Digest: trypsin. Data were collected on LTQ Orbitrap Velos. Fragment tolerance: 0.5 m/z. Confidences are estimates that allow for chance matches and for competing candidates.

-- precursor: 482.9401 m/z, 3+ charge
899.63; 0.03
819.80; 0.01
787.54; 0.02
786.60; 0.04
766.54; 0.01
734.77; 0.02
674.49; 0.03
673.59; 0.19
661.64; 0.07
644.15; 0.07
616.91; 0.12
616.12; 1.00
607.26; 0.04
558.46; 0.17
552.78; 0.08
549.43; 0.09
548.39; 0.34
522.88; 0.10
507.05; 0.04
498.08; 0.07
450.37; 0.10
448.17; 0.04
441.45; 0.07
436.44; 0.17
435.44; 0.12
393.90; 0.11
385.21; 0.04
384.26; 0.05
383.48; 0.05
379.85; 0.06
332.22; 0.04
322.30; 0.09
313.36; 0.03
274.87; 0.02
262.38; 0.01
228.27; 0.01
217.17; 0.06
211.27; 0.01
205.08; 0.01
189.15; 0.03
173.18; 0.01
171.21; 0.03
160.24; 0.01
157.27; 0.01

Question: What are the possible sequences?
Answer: TDDANRLILLFR
Match confidence: 99%

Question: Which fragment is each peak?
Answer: a2 189.15; b2 217.17; y4++ 274.87; y2 322.30; b3 332.22; b7++ 393.90; y3 435.44; b8-H2O++ 441.45; b8++ 450.37; b9-H2O++ 498.08; b9++ 507.05; y8++ 522.88; y4 548.39; y4 isotope 549.43; y9++ 558.46; y10++ 616.12; y5 661.64; y11++ or b6 673.59; b7 786.60; b7 isotope 787.54; b8 899.63